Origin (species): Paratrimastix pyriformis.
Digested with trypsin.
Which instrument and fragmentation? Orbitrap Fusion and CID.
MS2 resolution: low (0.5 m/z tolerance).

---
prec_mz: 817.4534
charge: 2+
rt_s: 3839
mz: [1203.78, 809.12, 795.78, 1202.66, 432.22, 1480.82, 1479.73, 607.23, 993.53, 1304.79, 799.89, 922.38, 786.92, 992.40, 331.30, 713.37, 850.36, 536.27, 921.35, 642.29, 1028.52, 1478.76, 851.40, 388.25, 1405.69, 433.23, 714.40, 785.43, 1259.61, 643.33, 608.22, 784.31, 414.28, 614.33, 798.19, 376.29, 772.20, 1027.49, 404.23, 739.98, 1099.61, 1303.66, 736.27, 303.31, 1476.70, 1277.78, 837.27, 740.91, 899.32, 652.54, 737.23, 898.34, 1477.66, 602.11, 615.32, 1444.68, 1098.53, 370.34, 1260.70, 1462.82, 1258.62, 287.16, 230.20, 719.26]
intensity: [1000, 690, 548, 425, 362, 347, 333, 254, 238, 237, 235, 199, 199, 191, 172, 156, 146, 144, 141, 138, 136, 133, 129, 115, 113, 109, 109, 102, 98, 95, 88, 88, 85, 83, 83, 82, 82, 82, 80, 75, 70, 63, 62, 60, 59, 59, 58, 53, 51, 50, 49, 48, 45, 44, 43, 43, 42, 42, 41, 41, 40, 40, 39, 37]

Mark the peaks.
303.31 (a1), 331.30 (b1), 376.29 (y1), 404.23 (a2), 414.28 (b2-H2O), 432.22 (b2), 433.23 (b2 M+1), 536.27 (y2), 607.23 (y3), 608.22 (y3 M+1), 614.33 (a4), 642.29 (b4), 652.54 (y10²⁺), 713.37 (b5), 719.26 (y4-NH3), 736.27 (y4), 784.31 (b6), 850.36 (y5), 898.34 (b7), 921.35 (y6), 992.40 (y7), 1027.49 (b8), 1098.53 (b9), 1202.66 (y9), 1258.62 (b10), 1303.66 (y10)

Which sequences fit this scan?
(+229.16)-TTPIAANEAC(+57.02)K(+229.16)
Probability: 99%

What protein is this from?
Eukaryotic translation initiation factor 5A (PAPYR_5314, A0ABQ8UHU4), residues 19 to 29.